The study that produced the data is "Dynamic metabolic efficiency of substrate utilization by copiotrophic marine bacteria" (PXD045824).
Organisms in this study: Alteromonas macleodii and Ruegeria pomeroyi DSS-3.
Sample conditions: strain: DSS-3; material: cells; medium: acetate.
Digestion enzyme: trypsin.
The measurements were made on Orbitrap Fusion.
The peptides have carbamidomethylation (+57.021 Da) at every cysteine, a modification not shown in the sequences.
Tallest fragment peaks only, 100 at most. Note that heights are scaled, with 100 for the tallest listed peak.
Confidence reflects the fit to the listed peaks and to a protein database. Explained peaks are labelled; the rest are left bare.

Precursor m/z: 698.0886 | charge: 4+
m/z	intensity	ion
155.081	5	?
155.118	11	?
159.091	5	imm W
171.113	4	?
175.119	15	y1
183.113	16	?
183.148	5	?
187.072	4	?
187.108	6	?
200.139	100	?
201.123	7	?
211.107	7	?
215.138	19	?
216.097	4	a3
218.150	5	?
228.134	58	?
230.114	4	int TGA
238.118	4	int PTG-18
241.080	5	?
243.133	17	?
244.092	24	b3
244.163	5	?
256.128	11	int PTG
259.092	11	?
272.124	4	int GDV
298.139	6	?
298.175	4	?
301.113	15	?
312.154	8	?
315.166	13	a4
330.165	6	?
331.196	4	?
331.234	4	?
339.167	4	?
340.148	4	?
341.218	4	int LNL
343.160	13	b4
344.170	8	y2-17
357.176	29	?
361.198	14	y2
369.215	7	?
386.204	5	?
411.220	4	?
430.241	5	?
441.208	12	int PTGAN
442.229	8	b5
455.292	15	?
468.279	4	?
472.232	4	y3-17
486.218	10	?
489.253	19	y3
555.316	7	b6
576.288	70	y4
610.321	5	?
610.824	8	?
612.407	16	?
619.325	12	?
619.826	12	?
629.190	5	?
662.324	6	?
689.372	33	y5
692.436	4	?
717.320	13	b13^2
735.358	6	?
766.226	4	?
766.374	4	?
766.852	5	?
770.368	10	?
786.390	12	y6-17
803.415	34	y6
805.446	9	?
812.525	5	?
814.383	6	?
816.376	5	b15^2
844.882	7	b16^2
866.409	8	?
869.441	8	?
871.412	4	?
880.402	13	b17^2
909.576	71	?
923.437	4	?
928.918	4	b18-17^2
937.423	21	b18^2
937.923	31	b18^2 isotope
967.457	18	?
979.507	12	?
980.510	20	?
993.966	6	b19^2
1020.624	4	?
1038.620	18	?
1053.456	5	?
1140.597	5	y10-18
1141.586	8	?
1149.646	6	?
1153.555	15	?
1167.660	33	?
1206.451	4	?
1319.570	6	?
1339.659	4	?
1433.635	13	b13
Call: AGDVVLLHGCCHNPTGANLNLSQWR
Est. probability: 99%
Modified residues: only the fixed ones
Molecular formula: C118H185N39O36S2
Calculated mass: 2788.3286 Da
Error: -1.2 ppm
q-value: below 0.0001
Protein: Aromatic amino acid aminotransferase (tyrB, Q5LM44)
Residues: 168-192
Species: Ruegeria pomeroyi
Order taken from the database: A1-D3, L7-N13, P14-T15
Likely interfering peptide: NIEEPISPALLAK, 2+, precursor 697.90. Ions: 218.150 [y2], 228.134 [b2], 331.234 [y3], 357.176 [b3], 486.218 [b4], 612.407 [y6], 812.525 [y8], 909.576 [y9], 1038.620 [y10], 1167.660 [y11]